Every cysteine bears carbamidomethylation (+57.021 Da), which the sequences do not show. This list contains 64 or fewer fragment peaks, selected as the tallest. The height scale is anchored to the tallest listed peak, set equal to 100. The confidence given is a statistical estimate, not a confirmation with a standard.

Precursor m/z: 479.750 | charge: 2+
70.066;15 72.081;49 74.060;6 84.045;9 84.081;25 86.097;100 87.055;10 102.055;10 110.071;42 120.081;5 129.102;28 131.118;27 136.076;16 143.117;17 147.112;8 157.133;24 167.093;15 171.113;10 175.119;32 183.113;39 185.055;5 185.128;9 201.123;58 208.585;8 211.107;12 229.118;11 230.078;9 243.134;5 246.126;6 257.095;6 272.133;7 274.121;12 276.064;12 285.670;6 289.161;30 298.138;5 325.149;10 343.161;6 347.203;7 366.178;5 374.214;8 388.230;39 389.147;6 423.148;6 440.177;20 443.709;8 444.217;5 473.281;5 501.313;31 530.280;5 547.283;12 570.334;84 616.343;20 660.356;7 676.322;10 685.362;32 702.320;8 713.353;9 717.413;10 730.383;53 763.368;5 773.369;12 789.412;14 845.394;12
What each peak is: y(1) = 175.119; y(2) = 289.161; y(3) = 388.230; y(4) = 501.313; y(5) = 616.343; y(6) = 730.383; b(2) = 229.118; b(3) = 343.161; y(2)-NH3 = 272.133; y(6)-NH3 = 713.353; b(2)-H2O = 211.107; b(3)-H2O = 325.149; b(4)-H2O = 440.177; a(1) = 102.055; a(2) = 201.123; int ND = 230.078; imm(V) = 72.081; imm(E-H2O) = 84.045; imm(L/I) = 86.097; imm(N) = 87.055
Peptide: EVNDLVNR
P(correct): 0.99
Other possibilities: none
PTMs: none; Calculated monoisotopic mass: 957.4880 Da; Explained intensity: 46%; Cleavages seen: 6 of 7; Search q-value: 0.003; Protein's organism: Amycolatopsis mediterranei; Neutral mass: 957.485 Da

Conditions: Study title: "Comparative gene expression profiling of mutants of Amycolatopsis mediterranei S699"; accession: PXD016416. The sample under study is from Amycolatopsis mediterranei S699. Sample details: material: cells. The digesting enzyme was trypsin. What were the spectra measured on? Q Exactive.